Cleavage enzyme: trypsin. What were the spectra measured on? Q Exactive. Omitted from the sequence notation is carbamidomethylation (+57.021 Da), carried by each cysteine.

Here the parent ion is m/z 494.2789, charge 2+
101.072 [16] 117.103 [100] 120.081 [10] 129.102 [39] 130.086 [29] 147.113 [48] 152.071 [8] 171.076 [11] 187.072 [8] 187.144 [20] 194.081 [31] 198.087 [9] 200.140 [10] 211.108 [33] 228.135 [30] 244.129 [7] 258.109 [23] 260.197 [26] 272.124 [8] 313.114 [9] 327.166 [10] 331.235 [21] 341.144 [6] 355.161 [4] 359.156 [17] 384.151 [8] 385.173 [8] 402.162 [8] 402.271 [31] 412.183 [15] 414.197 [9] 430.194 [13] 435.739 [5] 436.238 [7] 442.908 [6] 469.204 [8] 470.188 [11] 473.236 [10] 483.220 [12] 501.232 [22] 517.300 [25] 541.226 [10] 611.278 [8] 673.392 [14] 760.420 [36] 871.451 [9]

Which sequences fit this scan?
{"VQSGVDAAIK": 0.99}

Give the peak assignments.
101.07 [Imm-Q]; 129.10 [y1-H2O]; 130.09 [y1-NH3]; 147.11 [y1]; 187.07 [internal-DA]; 200.14 [a2]; 211.11 [b2-NH3]; 228.14 [b2]; 244.13 [internal-SGV]; 258.11 [internal-DAA]; 260.20 [y2]; 272.12 [internal-GVD]; 331.24 [y3]; 355.16 [b4-NH3]; 359.16 [internal-SGVD]; 402.27 [y4]; 435.74 [y9-H2O++]; 517.30 [y5]; 673.39 [y7]; 760.42 [y8]; 871.45 [y9-NH3]

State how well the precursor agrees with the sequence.
The calculated value is m/z 494.2771, and the resulting error is +3.6 ppm.

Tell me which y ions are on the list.
y1, y2, y3, y4, y5, y7 and y8.

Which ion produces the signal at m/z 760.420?
m/z 760.420 is identified as y8, representing the last 8 residues (SGVDAAIK), charge 1+.

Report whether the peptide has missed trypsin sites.
Missed cleavages: none.